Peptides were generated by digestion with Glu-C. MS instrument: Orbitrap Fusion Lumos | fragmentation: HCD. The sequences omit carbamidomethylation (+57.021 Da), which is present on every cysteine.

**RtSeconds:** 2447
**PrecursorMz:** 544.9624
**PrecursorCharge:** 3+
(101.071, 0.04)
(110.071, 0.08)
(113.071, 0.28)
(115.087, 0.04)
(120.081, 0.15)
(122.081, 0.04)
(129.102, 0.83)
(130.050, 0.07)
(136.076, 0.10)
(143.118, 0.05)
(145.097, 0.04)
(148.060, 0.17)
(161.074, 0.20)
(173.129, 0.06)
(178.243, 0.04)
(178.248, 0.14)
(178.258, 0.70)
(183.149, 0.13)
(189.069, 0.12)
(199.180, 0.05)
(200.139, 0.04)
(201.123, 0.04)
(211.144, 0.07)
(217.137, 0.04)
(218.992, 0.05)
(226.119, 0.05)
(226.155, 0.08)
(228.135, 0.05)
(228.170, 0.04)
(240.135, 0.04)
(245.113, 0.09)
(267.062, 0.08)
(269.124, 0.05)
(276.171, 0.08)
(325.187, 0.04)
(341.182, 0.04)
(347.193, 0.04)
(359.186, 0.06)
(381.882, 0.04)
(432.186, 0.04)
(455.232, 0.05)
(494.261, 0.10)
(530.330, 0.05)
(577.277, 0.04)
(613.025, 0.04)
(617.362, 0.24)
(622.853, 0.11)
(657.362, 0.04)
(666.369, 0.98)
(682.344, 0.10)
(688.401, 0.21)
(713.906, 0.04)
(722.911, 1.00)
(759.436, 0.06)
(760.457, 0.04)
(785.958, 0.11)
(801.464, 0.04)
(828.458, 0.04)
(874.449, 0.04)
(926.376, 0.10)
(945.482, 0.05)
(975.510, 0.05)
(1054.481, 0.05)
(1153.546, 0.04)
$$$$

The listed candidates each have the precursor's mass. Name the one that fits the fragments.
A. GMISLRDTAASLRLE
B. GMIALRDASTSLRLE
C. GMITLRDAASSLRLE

GMISLRDTAASLRLE, labeled A.

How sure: 0.99
Fragment assignments:
- 722.911: y13 2+
- 666.369: y12 2+
- 617.362: y5
- 688.401: y6
- 161.074: a2
- 148.060: y1
- 189.069: b2
- 622.853: y11 2+
- 130.050: y1-H2O
- 173.129: internal IS-CO
- 759.436: y7
- 945.482: b9
- 975.510: y9
- 530.330: y4
- 713.906: y13-H2O 2+
- 657.362: y12-H2O 2+
- 201.123: internal IS
- 874.449: b8